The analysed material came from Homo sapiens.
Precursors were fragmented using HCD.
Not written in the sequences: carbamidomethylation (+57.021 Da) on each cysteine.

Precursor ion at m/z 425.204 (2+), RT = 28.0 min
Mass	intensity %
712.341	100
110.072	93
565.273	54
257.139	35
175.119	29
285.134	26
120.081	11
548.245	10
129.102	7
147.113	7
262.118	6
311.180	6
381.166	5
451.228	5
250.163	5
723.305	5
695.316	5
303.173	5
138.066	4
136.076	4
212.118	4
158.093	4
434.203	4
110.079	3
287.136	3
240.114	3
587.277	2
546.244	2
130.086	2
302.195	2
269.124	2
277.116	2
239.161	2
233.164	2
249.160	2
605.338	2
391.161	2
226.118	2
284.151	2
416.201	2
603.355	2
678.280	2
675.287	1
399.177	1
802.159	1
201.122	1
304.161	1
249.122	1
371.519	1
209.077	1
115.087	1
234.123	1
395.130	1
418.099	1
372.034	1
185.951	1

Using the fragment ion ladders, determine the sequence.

The precursor has m/z 425.204 and charge 2+, which gives a neutral mass of 848.393 Da.

y series, C-terminal end first, starting from the mass of water plus a proton (19.018):
y1 175.119: +156.101 = R
y2 304.161: +129.042 = E
y3 451.228: +147.067 = F
y4 565.273: +114.045 = N
y5 712.341: +147.068 = F
Subtract the last y ion from the whole peptide (MH+): 137.06 = H

b ladder as read from the N-terminus, with a proton (1.007) as the base:
b2 285.134: +284.127 = a mass that would fit F + H
b3 399.177: +114.043 = N
b4 546.244: +147.067 = F
b5 675.287: +129.043 = E
Remaining mass between the last b ion and MH+ - H2O: 156.10 = R

matched_peptide = HFNFER; calculated_mass = 848.393 Da.

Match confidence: near certain, 98%
Ion assignments:
y5	712.341
imm(H)	110.072
y4	565.273
a2	257.139
y1	175.119
b2	285.134
imm(F)	120.081
y4-NH3	548.245
int(FN)	262.118
b3-H2O	381.166
y3	451.228
y5-NH3	695.316
y1-NH3	158.093
y3-NH3	434.203
y2-NH3	287.136
b4	546.244
int(FE)	277.116
int(NFE)	391.161
precursor-H2O²⁺	416.201
b5	675.287
b3	399.177
y2	304.161
int(FE-CO)	249.122
int(FN-CO)	234.123